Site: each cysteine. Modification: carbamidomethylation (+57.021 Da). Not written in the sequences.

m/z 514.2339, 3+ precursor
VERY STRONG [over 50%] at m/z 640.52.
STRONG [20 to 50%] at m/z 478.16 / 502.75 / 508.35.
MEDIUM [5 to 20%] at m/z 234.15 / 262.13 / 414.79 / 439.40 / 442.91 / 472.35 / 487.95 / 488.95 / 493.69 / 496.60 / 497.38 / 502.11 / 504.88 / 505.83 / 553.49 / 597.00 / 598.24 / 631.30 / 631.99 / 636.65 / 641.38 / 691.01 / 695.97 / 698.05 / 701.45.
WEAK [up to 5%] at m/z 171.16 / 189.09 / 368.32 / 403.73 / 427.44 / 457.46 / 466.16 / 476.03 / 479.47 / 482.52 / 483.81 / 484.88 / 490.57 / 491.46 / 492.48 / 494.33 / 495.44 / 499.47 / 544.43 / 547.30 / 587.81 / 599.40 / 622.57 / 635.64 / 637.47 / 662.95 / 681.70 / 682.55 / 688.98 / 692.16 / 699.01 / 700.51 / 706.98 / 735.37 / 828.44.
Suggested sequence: CTSSEVAAHYCKK
Reliability: near certain, 99%
Chemical formula: C63H101N19O22S2; Monoisotopic mass: 1539.6810 Da; Precursor mass error: -0.7 ppm
Ion assignments: 488.95 is y8^2, 597.00 is y10^2, 640.52 is y11^2, 691.01 is y12^2, 262.13 is b2, 472.35 is b9^2, 234.15 is a2, 508.35 is p-18^3

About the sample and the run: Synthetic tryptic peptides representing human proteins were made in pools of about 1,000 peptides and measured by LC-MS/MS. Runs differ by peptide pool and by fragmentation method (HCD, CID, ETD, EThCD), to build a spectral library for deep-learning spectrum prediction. The sample: run type: standard; material: synthetic tryptic peptide pool. For these measurements the instrument was Orbitrap Fusion ETD and fragmentation was done by CID. Low-resolution MS/MS; allow 0.5 m/z on fragment masses. The sample consists of synthetic peptides.